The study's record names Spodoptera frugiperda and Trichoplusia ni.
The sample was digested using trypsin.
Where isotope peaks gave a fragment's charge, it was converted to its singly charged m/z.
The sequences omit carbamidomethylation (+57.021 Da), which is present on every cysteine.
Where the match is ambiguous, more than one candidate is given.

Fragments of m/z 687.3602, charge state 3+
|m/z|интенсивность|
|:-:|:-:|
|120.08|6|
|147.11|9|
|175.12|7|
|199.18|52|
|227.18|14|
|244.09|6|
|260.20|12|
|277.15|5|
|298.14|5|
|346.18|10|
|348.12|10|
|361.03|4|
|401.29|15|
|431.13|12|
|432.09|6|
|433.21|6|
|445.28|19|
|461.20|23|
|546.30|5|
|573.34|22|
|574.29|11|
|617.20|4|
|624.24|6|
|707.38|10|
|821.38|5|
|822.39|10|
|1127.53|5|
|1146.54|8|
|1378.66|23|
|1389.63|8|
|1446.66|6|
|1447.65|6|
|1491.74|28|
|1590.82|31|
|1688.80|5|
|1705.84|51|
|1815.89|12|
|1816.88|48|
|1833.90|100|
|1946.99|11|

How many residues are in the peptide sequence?
Length: 18 residues.

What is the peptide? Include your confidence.
- LIQDVLGRLDDDFDGQLK | 99%

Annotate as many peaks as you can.
y(16) 1833.90
a(2) 199.18
y(15) 1705.84
y(16)-NH3 1816.88
y(14) 1590.82
y(13) 1491.74
y(12) 1378.66
y(4) 445.28
b(2) 227.18
y(2) 260.20
y(16)-H2O 1815.89
y(17) 1946.99
y(6) 707.38
y(1) 147.11
F immonium 120.08
int. QD 244.09

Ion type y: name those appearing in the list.
y1, y2, y4, y6, y12, y13, y14, y15, y16 and y17.

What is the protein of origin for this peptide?
Mitochondrial proton/calcium exchanger protein (LOC118276261, A0A2H1VBJ8, Spodoptera frugiperda), residues 632 to 649 (other genes whose proteins hold it: 1).

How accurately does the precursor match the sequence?
Calculation gives m/z 687.3601, hence an error of +0.1 ppm.